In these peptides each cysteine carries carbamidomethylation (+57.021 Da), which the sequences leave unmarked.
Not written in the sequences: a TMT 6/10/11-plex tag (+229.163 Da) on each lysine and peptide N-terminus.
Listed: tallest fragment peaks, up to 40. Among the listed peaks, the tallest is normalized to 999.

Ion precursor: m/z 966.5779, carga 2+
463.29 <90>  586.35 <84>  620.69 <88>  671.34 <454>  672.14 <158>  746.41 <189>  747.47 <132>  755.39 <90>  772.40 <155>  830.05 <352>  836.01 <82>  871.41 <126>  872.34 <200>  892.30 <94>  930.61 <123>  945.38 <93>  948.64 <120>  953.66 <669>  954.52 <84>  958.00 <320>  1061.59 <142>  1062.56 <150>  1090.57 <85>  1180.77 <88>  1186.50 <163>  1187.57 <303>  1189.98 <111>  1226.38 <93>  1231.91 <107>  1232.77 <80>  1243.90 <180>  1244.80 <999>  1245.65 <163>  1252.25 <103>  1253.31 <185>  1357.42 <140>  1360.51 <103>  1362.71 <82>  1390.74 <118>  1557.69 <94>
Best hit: ALESAAVSLDGILSK [fairly confident]
PTMs: only the fixed ones; Theoretical neutral mass: 1931.1345 Da; Matched intensity: 28%; Backbone bonds with an ion: 5 of 14; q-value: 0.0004; Source protein: Nesprin-1 (SYNE1, Q8NF91); Position in protein: 1918-1932; Species: Homo sapiens; Precursor neutral mass: 1931.141 Da; Residues whose order the peaks leave open: A1-A5, S8-D10, G11-L13, S14-K15
Matched peaks:
m/z 463.29: y2
m/z 671.34: y4-H2O
m/z 672.14: y4-H2O+i
m/z 746.41: y5
m/z 772.40: b6
m/z 871.41: b7
m/z 958.00: precursor-H2O^2
m/z 1061.59: y8
m/z 1186.50: b10
m/z 1231.91: y10
m/z 1232.77: y10+i

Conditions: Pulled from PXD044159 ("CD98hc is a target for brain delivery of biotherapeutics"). Sampled organism(s): Homo sapiens. Proteins were subjected to digestion with trypsin. For these measurements the instrument was Orbitrap Fusion and fragmentation was done by CID. Expect fragment mass errors of up to 0.5 m/z.